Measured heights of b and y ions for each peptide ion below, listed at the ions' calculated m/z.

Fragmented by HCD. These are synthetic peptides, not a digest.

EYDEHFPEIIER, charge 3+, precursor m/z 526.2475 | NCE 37
175.119	569	y1
209.126	30	y3++
304.162	400	y2
378.716	100	y6++
417.246	989	y3
452.250	20	y7++
520.780	50	y8++
530.330	769	y4
642.815	40	y10++
659.372	290	y5
674.242	30	b5
756.425	999	y6
821.310	10	b6
903.493	260	y7
1040.552	20	y8

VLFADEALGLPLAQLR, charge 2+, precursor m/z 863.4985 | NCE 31
175.119	50	y1
213.160	200	b2
288.203	30	y2
360.228	100	b3
416.262	50	y3
431.265	40	b4
487.299	60	y4
546.292	30	b5
675.335	40	b6
697.436	869	y6
746.372	90	b7
810.520	170	y7
859.456	20	b8
867.541	999	y8
916.477	50	b9
980.625	420	y9
1051.662	270	y10
1180.705	120	y11
1295.732	160	y12
1366.769	100	y13
1513.837	40	y14

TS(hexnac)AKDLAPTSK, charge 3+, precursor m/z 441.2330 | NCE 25
147.113	120	y1
234.145	140	y2
335.193	50	y3
430.248	100	y8++
432.245	999	y4
465.766	170	y9++
731.393	270	y7
859.488	120	y8
930.525	130	y9

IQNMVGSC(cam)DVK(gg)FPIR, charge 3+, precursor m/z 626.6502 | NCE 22
175.119	30	y1
242.150	360	b2
288.203	10	y2
356.193	90	b3
385.256	160	y3
387.735	50	y5++
437.269	40	y6++
487.233	70	b4
494.782	20	y7++
532.324	210	y4
574.798	40	y8++
586.302	80	b5
618.314	70	y9++
643.323	10	b6
646.824	320	y10++
673.813	30	b11++
696.359	340	y11++
761.879	170	y12++
774.462	150	y5
818.900	999	y13++
873.531	30	y6
882.930	100	y14++
988.557	40	y7
1005.413	40	b9
1104.481	20	b10
1148.588	20	y8
1235.620	10	y9
1292.642	80	y10
1391.710	20	y11

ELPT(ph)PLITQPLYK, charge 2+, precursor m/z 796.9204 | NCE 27
147.113	20	y1
243.134	30	b2
310.176	50	y2
340.187	10	b3
520.313	130	y4
536.824	60	y9++
648.372	30	y5
675.857	999	y11++
732.399	40	y12++
749.419	250	y6
862.503	110	y7
975.587	40	y8
1072.640	280	y9
1350.707	30	y11

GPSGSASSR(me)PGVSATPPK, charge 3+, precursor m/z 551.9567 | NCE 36
147.113	40	y1
155.081	280	b2
242.114	90	b3
244.166	310	y2
299.135	20	b4
341.218	999	y3
442.266	40	y4
527.767	20	b12++
555.817	20	y11++
571.283	30	b13++
599.333	100	y12++
600.335	30	y6
606.802	20	b14++
634.852	100	y13++
657.326	20	b15++
678.367	90	y14++
706.878	210	y15++
750.394	400	y16++
756.425	30	y8
853.478	40	y9
1054.528	40	b12
1141.560	80	b13

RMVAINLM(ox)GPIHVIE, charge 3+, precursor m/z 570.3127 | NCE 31
148.060	320	y1
261.145	210	y2
286.173	70	b5++
343.194	50	b6++
354.208	20	y6++
360.213	140	y3
382.719	80	y7++
387.217	70	b3
399.736	110	b7++
456.236	30	y8++
458.254	440	b4
473.254	20	b8++
497.272	130	y4
512.778	50	y9++
571.338	370	b5
661.860	70	y12++
675.363	310	b12++
685.381	999	b6
707.409	90	y6
711.395	40	y13++
724.897	140	b13++
764.430	450	y7
781.439	90	b14++
798.465	240	b7
911.466	400	y8
945.501	40	b8
1002.522	30	b9
1024.550	60	y9

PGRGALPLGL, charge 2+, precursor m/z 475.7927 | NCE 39
132.102	230	y1
189.123	230	y2
220.124	20	b5++
276.666	110	b6++
302.207	20	y3
325.193	430	b7++
368.204	10	b4
399.260	50	y4
439.241	140	b5
552.325	999	b6
649.378	50	b7
762.462	140	b8
819.484	120	b9
853.525	10	y9

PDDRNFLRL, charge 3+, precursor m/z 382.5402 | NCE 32
132.102	77	y1
213.087	46	b2
288.203	169	y2
401.287	138	y3
409.753	338	y6++
467.267	630	y7++
507.759	31	b8++
524.780	999	y8++
548.355	108	y4
598.258	15	b5
662.398	169	y5
745.326	15	b6

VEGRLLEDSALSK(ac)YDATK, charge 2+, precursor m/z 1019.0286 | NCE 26
147.113	120	y1
248.160	160	y2
319.198	460	y3
434.225	130	y4
597.288	130	y5
668.409	100	b6
797.452	120	b7
854.425	100	y7
904.973	999	y16++
912.479	569	b8
945.976	120	b17++
1125.579	549	y10
1183.632	380	b11
1270.664	130	b12
1440.769	140	b13
1718.859	170	b15

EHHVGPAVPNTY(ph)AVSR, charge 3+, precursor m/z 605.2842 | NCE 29
175.119	20	y1
262.151	30	y2
267.109	10	b2
329.159	20	b6++
364.677	110	b7++
388.671	30	y6++
404.168	70	b3
414.212	80	b8++
432.257	30	y4
494.218	999	y8++
503.236	80	b4
543.753	20	y9++
560.258	50	b5
675.286	50	y5
728.347	160	b7
776.334	110	y6
827.416	340	b8
890.377	100	y7
987.430	280	y8